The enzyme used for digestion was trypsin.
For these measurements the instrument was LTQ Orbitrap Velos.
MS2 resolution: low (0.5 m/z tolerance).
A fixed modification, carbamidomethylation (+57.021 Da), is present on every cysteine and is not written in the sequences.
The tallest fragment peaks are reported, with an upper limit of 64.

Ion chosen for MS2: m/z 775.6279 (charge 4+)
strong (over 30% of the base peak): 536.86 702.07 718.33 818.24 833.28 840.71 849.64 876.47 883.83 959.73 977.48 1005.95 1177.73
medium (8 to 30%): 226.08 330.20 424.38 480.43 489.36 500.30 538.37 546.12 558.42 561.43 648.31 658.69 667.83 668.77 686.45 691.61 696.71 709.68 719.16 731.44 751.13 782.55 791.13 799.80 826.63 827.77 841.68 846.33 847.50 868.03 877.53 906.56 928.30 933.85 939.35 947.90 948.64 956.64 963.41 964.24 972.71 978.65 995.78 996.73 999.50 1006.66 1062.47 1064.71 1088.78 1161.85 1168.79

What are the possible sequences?
- RPCFSDLTLDETYVPKPFDEKFFTF - very strong

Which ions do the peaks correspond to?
{"b8++": 489.36, "b9++": 546.12, "y4 or b4": 561.43, "b5": 648.31, "b11++": 667.83, "y11++": 702.07, "b12++": 718.33, "b13-H2O++": 791.13, "b13++": 799.80, "y6 or y20+++": 818.24, "y13++": 833.28, "b14-H2O++": 840.71, "y21+++ or b21+++": 847.50, "b14++": 849.64, "b7": 876.47, "b7 M+1": 877.53, "y14++": 883.83, "y15++": 947.90, "b8": 977.48, "b8 M+1": 978.65, "y16++": 1005.95, "y9": 1177.73}

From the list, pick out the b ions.
b5, b7, b8, b9, b11, b12, b13 and b14.

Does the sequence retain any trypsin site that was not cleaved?
1, on the C-terminal side of K21.

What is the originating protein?
Albumin (ALB, P14639), residues 508 to 532; number of other genes with the same peptide: 1.

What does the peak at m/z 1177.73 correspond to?
The peak at m/z 1177.73 comes from y9, that is, the last 9 residues (PFDEKFFTF), charge 1+.